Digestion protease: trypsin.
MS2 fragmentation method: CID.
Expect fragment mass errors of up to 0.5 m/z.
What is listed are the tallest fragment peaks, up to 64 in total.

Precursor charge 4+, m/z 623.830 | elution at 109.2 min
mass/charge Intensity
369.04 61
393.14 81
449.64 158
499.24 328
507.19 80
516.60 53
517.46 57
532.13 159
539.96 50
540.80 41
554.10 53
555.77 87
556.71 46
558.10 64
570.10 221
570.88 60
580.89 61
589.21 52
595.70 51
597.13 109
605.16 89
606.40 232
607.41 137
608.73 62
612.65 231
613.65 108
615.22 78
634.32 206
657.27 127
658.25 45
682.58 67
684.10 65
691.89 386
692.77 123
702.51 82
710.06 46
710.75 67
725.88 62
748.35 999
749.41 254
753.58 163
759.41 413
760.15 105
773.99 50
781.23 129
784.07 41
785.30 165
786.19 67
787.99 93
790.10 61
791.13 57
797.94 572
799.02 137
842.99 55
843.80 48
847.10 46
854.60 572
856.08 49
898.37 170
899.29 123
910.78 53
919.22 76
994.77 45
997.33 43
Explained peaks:
507.19 y4
634.32 y11++
691.89 y12++
797.94 y14++
854.60 y15++
570.10 y15+++
759.41 y20+++
558.10 b5
657.27 b6
785.30 b7
898.37 b8
605.16 y5-NH3
748.35 y13++ or b14++
658.25 b6 isotope
786.19 b7 isotope
899.29 b8 isotope
Top candidate: SEVELVQIVIDGVNYLVDCEKK
Probability correct: 99%
Modifications: none; Elemental formula: C110H182N26O37S; Intensity explained: 50%; Cleavages seen: 8 of 21; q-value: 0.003; Precursor neutral mass: 2491.291 Da; Order not shown by the fragments: S1-E2, V3-L5, V9-I10, G12-D18, C19-K22